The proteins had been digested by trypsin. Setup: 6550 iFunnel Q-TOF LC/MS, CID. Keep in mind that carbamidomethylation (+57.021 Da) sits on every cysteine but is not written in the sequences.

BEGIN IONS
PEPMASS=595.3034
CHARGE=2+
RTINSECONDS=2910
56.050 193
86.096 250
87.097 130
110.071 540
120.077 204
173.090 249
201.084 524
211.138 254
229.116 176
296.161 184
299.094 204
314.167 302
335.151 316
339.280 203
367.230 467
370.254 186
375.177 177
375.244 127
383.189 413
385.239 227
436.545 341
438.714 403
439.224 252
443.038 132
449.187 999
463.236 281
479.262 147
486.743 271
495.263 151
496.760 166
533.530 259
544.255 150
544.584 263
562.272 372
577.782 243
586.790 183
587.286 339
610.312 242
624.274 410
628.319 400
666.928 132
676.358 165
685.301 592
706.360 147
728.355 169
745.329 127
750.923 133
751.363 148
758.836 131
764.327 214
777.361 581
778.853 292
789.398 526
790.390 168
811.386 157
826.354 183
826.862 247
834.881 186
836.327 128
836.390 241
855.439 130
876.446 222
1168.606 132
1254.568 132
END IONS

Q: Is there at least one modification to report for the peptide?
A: None to report.

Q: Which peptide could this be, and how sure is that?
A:
#1 EALSNLINCR, 0.98

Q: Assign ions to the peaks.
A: 86.096 (imm L/I), 173.090 (a2), 201.084 (b2), 296.161 (b3-H2O), 314.167 (b3), 335.151 (y2), 383.189 (b4-H2O), 438.714 (y7 2+), 449.187 (y3), 486.743 (y8-NH3 2+), 495.263 (y8 2+), 562.272 (y4), 586.790 (parent-NH3 2+), 610.312 (b6-H2O), 628.319 (b6), 789.398 (y6), 855.439 (b8), 876.446 (y7)

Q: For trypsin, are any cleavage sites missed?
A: None present.

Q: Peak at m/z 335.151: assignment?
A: It is y2 at m/z 335.151: the last 2 residues (CR), charge 1+.